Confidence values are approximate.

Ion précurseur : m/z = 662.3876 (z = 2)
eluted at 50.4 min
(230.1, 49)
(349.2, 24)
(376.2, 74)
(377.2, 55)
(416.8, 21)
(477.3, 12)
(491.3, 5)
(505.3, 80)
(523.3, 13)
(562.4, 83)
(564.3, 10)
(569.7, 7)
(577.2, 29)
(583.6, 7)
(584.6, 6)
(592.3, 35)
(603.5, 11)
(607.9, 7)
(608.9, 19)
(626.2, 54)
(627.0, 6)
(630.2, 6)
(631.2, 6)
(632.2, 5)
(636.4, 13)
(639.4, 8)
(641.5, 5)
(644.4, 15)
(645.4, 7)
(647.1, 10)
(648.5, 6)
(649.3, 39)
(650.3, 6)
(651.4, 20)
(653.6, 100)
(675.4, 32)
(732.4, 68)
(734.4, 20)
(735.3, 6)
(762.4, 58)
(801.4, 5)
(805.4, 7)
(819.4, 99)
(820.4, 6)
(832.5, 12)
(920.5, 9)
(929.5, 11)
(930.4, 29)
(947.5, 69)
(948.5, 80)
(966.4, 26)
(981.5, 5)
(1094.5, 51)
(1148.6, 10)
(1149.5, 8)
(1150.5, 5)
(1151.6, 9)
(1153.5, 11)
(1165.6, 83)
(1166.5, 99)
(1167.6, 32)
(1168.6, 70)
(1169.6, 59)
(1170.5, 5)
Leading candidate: [TMT6plex]-FQSGIGEK[TMT6plex]
Posterior probability: 0.99
Molecular formula: C54[13C]8H100N12[15N]2O17
Calculated monoisotopic mass: 1322.7600 Da
Mass error: +0.5 ppm
Intensity explained: 51%
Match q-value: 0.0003
Protein: Peroxisomal carnitine O-octanoyltransferase (CROT, Q9UKG9)
Taxon: Homo sapiens
Observed mass: 1322.761 Da
Stretches of unproven order: G6-E7
What each peak is:
ion	m/z
y(1)	376.2
y(3)	562.4
y(4)	675.4
y(5)	732.4
y(6)	819.4
y(7)	947.5
b(3)	592.3
b(4)	649.3
b(5)	762.4
b(7)	948.5
y(7)-H2O	929.5
b(4)-H2O	631.2
a(1)	349.2
a(2)	477.3
a(3)	564.3
a(5)	734.4
y(2) or b(2)	505.3
b(7)-H2O or y(7)-NH3	930.4
precursor-H2O 2+	653.6
b(4) isotope	650.3
y(6) isotope	820.4

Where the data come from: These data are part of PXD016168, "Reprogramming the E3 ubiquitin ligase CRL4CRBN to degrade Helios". Taxonomy: Homo sapiens. The sample: run type: fraction series; strain: Jurkat; material: cells; health: T-cell acute lymphoblastic leukemia cell line; time: 4 hours; tmt channels: vehicle (DMSO) x3, ALV1 1 µM, ALV2 1 µM; fraction: 5. The sample was digested using trypsin. Measured on Orbitrap Fusion Lumos (CID). Fragments were measured at unit resolution, so match them within 0.5 m/z.